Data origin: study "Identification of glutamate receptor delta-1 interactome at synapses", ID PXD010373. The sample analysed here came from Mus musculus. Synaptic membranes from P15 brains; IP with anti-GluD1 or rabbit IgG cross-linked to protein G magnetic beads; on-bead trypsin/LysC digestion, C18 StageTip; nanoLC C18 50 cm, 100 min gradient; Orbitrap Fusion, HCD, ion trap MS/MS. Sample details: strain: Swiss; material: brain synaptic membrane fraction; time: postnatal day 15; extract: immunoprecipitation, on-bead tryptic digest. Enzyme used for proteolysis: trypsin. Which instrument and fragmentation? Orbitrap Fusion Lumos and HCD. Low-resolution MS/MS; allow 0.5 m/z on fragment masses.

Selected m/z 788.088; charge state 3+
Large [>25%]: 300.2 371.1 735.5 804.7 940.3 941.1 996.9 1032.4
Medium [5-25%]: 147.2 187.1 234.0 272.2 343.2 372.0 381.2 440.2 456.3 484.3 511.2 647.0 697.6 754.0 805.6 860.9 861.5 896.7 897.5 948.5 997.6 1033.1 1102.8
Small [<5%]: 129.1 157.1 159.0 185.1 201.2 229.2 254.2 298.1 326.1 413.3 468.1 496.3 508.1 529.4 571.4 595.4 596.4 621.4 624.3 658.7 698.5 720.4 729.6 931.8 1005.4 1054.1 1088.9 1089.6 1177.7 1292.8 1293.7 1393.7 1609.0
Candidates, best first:
  ADLAISAITITPERESVVDFSK | very high, 99%
Elemental formula: C104H172N26O36
Bond coverage: 15 of 21
Protein: Glutamate receptor ionotropic, delta-1 (Grid1, Q61627)
Location: 513-534
Species: Mus musculus
Measured neutral mass: 2361.242 Da
Residues the ladder does not order: A1-D2, P12-V17
Labelled peaks:
147.2,y1+
234.0,y2+
381.2,y3+
496.3,y4+
595.4,y5+
298.1,y5++
1292.8,y11+
647.0,y11++
1393.7,y12+
697.6,y12++
754.0,y13++
804.7,y14++
860.9,y15++
896.7,y16++
940.3,y17++
996.9,y18++
1032.4,y19++
187.1,b2+
300.2,b3+
371.1,b4+
484.3,b5+
571.4,b6+
129.1,y1-H2O+
624.3,b7-H2O+
159.0,a2+
272.2,a3+
343.2,a4+
372.0,b4+ isotope
1293.7,y11+ isotope